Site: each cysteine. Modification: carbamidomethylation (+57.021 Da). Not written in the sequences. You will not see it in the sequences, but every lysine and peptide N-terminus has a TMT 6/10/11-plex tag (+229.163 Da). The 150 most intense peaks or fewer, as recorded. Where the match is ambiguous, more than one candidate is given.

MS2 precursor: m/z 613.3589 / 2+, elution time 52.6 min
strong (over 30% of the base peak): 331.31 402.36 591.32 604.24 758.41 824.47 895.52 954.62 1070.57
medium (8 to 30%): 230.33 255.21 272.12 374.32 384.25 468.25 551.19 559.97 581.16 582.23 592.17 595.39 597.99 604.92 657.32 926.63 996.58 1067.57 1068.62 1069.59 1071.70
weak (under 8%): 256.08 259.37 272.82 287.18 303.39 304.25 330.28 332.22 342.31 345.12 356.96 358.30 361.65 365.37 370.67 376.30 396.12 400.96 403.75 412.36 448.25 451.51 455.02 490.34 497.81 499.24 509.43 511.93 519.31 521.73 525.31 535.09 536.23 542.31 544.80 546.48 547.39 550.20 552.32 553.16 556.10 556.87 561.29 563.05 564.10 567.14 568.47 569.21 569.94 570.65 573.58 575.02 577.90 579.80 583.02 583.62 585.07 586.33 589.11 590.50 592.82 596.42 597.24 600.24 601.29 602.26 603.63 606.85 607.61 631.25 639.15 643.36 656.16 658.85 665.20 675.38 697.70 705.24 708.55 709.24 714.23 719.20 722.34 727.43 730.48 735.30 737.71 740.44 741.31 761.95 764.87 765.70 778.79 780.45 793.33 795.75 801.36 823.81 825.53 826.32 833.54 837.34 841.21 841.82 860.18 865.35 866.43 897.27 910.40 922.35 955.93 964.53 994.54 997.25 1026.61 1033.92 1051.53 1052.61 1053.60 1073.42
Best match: TAPASTPVPR [99%]
Modifications: only the fixed ones | Chemical formula: C51[13C]4H93N14[15N]O16 | Calculated monoisotopic mass: 1224.7029 Da | Mass error: +0.3 ppm | Intensity explained: 41% | Cleavages seen: 7 of 9 | Taxon: Paratrimastix pyriformis | Neutral mass: 1224.703 Da | Order taken from the database: A4-S5, P7-V8
Identified fragments: 272.12 y2+ | 468.25 y4+ | 727.43 y7+ | 824.47 y8+ | 895.52 y9+ | 331.31 b1+ | 402.36 b2+ | 657.32 b5+ | 758.41 b6+ | 954.62 b8+ | 1051.53 b9+ | 255.21 y2-NH3+ | 384.25 b2-H2O+ | 740.44 b6-H2O+ | 374.32 a2+ | 926.63 a8+ | 604.24 precursor-H2O++ | 741.31 b6-H2O+ isotope | 825.53 y8+ isotope | 1052.61 b9+ isotope

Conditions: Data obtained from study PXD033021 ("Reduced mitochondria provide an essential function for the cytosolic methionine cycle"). Organism: Paratrimastix pyriformis. Recorded for this sample: material: cells; tmt channels: differential centrifugation subcellular fractions (LOPIT). Proteins were digested with trypsin. Spectra from Orbitrap Fusion, fragmentation method CID. MS2 resolution: low (0.5 m/z tolerance).